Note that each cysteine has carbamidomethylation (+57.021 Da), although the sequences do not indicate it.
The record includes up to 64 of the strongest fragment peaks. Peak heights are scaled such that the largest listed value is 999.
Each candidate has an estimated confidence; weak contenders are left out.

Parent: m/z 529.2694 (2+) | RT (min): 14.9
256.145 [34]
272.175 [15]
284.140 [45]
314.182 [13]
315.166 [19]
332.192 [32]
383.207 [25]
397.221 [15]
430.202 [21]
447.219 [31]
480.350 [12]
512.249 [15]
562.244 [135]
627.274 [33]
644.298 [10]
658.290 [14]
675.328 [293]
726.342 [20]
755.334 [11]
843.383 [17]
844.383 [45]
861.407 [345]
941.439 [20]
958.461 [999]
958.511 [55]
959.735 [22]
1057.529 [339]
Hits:
1. VPWIDDQGK (secure, 99%)
PTMs: none | Theoretical neutral mass: 1056.5240 Da | Precursor mass error: +0.2 ppm | Explained intensity: 94% | Backbone bonds with an ion: 6 of 8 | From protein: Glutamate dehydrogenase (Amuc_2051, B2UP90) | Taxon: Akkermansia muciniphila | Neutral mass: 1056.524 Da | Order taken from the database: Q7-K9
Peak labels:
332.19 y3
447.22 y4
562.24 y5
675.33 y6
861.41 y7
958.46 y8
383.21 b3
726.34 b6
314.18 y3-H2O
315.17 y3-NH3
844.38 y7-NH3
941.44 y8-NH3
1057.53 prec
256.15 int PW-CO
284.14 int PW
397.22 int PWI
512.25 int PWID
627.27 int PWIDD
755.33 int PWIDDQ

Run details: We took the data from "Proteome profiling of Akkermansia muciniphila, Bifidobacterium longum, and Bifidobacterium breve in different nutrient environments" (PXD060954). Sampled organism(s): Akkermansia muciniphila ATCC BAA-835. Conditions of this sample: strain: ATCC BAA-835; treatment: monoculture; medium: BHI base medium; material: cell pellet; time: 24 h. Proteolytic enzyme: trypsin. Instrument of acquisition: timsTOF Pro.